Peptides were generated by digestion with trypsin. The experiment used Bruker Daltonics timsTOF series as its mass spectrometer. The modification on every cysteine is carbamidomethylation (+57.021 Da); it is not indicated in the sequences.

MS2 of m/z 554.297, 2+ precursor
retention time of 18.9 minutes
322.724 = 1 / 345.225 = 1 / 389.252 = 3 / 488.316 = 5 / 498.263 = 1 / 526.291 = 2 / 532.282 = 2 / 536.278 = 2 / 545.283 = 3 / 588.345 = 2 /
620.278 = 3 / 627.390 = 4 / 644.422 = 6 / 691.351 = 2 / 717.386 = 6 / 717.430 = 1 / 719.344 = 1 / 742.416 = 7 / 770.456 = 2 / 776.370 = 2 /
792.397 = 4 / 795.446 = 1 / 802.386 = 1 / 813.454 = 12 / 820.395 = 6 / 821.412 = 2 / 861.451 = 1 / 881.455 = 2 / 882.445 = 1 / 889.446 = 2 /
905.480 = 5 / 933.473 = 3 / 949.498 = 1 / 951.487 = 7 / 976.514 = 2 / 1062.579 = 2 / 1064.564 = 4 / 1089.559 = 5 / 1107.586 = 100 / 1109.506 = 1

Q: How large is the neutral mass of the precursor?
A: Evaluating 2 × (m/z − 1.00728) gives 1106.579 Da.

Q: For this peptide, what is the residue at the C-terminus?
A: It is arginine (R).

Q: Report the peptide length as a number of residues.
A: 10 residues.

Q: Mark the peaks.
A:
389.252: y_3 +TLR
488.316: y_4 +V
644.422: y_5 +R
620.278: b_6
719.344: b_7 +V
820.395: b_8 +T
933.473: b_9 +L
627.390: y_5-NH3
742.416: y_6-NH3
813.454: y_7-NH3
976.514: y_8-NH3
802.386: b_8-H2O
691.351: a_7
792.397: a_8
905.480: a_9
545.283: precursor-H2O++
1107.586: precursor

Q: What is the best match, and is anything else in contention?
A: GGYADRVTLR
P(correct): 99%

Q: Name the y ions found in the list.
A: y3, y4 and y5.

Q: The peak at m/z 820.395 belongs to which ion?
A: The annotation at m/z 820.395 is b_8, which stands for the first 8 residues (GGYADRVT), charge 1+.

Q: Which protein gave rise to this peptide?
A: Beta-galactosidase (lacZ, P00722, Escherichia coli), residues 284 to 293.

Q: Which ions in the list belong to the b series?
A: b6, b7, b8 and b9.